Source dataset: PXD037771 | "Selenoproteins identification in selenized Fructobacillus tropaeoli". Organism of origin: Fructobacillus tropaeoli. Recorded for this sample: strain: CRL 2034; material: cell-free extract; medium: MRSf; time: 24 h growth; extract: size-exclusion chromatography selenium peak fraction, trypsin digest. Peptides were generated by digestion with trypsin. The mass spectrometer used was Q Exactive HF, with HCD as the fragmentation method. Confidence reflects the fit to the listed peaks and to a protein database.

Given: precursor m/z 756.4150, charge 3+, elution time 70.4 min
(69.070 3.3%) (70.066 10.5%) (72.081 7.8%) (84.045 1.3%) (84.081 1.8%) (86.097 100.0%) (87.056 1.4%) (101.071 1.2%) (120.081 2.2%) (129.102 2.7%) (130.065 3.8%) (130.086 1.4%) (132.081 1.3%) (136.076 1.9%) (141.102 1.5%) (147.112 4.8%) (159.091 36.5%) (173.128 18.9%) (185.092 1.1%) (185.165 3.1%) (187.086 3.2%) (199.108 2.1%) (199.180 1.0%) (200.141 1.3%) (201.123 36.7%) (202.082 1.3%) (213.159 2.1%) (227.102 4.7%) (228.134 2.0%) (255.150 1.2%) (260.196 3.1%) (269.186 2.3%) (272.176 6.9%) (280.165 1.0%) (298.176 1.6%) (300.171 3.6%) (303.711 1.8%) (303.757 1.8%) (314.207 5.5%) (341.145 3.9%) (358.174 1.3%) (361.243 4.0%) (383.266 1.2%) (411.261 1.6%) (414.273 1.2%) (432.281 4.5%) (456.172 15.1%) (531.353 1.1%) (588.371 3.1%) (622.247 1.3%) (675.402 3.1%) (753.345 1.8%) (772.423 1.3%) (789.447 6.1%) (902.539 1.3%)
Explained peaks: 147.112 is y1 +K | 260.196 is y2 +L | 361.243 is y3 +T | 432.281 is y4 +A | 531.353 is y5 +V | 588.371 is y6 +G | 675.402 is y7 +S | 789.447 is y8 +N | 902.539 is y9 +I | 201.123 is b2 +SL | 314.207 is b3 +I | 411.261 is b4 +P | 129.102 is y1-H2O | 130.086 is y1-NH3 | 414.273 is y4-H2O | 772.423 is y8-NH3 | 173.128 is a2 | 383.266 is a4 | 185.092 is internal PS | 199.108 is internal PE-CO | 200.141 is internal IN-CO | 202.082 is internal NS | 227.102 is internal PE | 228.134 is internal IN | 272.176 is internal LW-CO | 280.165 is internal PSL-H2O | 298.176 is internal PSL | 300.171 is internal LW | 341.145 is internal PEN | 358.174 is internal NSGV | 456.172 is internal PEND | 70.066 is P immonium | 72.081 is V immonium | 84.045 is E-H2O immonium | 84.081 is K-NH3 immonium | 86.097 is L/I immonium | 87.056 is N immonium | 159.091 is W immonium
Putative IDs:
1. SLIPENDPSLLWINSGVATLK - very high
Molecular formula: C103H167N25O32
Share of listed intensity explained: 90%
Bonds covered: 12 of 20
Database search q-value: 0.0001
Protein match: Alanine--tRNA ligase (alaS, A0ABM9MYZ5)
Position in protein: 29-49
Taxon: Fructobacillus tropaeoli
Order not shown by the fragments: S1-L2, E5-W12